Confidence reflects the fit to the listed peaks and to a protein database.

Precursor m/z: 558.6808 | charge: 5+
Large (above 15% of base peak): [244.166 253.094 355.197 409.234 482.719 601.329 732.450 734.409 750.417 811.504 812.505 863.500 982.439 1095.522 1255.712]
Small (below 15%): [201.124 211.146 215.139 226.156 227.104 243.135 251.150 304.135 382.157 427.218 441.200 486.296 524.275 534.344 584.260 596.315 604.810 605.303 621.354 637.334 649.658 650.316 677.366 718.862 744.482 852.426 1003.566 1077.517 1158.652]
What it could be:
#1 DHQYSLHTLLLDFHPELEDLEPK (confidence 0.90)
Modified residues: none | Chemical formula: C127H189N31O40 | Theoretical neutral mass: 2788.3708 Da | Precursor error: -1.1 ppm | Matched intensity: 32% | Bond coverage: 10 of 22 | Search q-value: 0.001 | Order not shown by the fragments: D1-H2, Q3-H7, L11-D12, F13-E16, L17-E18, L20-E21, P22-K23
Ion assignments: 244.166 [y(2)]; 982.439 [b(8)]; 1095.522 [b(9)]; 601.329 [y(5)]; 253.094 [b(2)]; 355.197 [y(3)-H2O]; 482.719 [b(8)-H2O++]; 1077.517 [b(9)-H2O]; 718.862 [b(12)++]; 604.810 [b(10)++]; 486.296 [y(4)]; 649.658 [b(16)+++]; 441.200 [b(7)++]; 584.260 [PELED internal]; 852.426 [b(14)-NH3++]; 226.156 [y(2)-H2O]

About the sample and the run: Sample organism: Danio rerio. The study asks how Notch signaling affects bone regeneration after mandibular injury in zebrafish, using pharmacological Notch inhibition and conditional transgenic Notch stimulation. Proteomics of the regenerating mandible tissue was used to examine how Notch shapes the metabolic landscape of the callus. Experimental condition: material: regenerating mandible tissue. The proteins underwent trypsin digestion. Source instrument: Q Exactive HF. The peak lists were processed by MaxQuant, which moves fragments of known charge to their 1+ m/z.